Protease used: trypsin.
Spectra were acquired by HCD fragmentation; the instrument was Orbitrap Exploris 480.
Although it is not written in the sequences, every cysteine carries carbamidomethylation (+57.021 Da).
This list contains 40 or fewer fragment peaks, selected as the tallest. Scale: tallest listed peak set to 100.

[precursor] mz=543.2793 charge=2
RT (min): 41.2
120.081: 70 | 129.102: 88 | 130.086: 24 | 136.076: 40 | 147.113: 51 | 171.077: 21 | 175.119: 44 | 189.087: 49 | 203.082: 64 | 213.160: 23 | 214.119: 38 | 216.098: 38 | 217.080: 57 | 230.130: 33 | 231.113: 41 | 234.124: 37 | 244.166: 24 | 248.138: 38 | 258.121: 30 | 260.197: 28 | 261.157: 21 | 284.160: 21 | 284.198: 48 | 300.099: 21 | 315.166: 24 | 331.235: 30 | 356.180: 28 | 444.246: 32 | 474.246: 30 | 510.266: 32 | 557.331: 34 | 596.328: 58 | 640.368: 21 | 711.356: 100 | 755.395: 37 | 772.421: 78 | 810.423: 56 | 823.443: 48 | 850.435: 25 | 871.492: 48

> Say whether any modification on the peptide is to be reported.
Yes, report deamidation on N4.

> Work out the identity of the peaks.
120.081 -> immonium F | 175.119 -> y(1) | 248.138 -> a(2) | 258.121 -> b(2)-H2O | 356.180 -> y(6)^2+ | 596.328 -> y(5) | 711.356 -> y(6) | 810.423 -> y(7)

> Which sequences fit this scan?
QFVN[+0.9840]GHNLR
Certainty: very high